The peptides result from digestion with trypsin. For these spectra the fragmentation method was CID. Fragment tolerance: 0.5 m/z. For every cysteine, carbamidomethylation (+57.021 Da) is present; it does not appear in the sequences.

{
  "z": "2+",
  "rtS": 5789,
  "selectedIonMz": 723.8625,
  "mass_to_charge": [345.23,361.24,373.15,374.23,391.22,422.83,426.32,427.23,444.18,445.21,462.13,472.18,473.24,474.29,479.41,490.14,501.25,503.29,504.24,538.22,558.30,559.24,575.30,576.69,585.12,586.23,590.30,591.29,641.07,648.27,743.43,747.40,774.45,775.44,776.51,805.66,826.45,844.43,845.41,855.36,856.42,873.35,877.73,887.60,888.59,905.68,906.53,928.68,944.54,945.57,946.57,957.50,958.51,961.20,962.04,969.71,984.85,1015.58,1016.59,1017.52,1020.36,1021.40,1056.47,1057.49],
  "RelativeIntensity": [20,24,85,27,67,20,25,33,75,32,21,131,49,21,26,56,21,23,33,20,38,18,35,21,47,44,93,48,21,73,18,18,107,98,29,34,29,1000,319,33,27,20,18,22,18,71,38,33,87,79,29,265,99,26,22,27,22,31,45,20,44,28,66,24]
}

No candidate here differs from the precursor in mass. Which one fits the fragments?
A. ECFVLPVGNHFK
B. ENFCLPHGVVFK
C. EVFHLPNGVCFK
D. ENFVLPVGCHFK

The answer is D.

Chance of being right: 99%
Matched peaks: 373.15 b3-18, 391.22 b3, 472.18 b4-18, 490.14 b4, 575.30 a5, 591.29 y4, 648.27 y5, 826.45 y7-18, 844.43 y7, 845.41 y7+i, 957.50 y8, 958.51 y8+i, 1016.59 b9, 1017.52 b9+i